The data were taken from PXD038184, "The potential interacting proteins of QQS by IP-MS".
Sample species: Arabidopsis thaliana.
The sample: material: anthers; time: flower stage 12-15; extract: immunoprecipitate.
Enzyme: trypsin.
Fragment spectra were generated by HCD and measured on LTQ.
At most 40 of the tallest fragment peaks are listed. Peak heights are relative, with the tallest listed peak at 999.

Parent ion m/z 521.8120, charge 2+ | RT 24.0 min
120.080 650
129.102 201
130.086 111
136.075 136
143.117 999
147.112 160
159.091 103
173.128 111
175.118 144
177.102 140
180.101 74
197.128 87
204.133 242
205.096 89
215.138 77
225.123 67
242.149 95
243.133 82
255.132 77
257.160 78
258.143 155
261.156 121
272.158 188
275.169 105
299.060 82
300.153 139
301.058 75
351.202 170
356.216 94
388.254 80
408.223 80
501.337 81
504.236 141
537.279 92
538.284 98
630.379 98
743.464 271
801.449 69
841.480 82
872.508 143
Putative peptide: (+57.02)-IELELLQK [0.80]; alternatively another sequence or form [0.20]
Fragment matches: 147.112 is y1; 275.169 is y2; 388.254 is y3; 501.337 is y4; 630.379 is y5; 743.464 is y6; 872.508 is y7; 300.153 is b2; 129.102 is y1-18; 130.086 is y1-17; 257.160 is y2-18; 258.143 is y2-17; 143.117 is a1; 272.158 is a2; 215.138 is internal-EL-28; 225.123 is internal-EL-18; 242.149 is internal-LQ; 243.133 is internal-EL; 356.216 is internal-LEL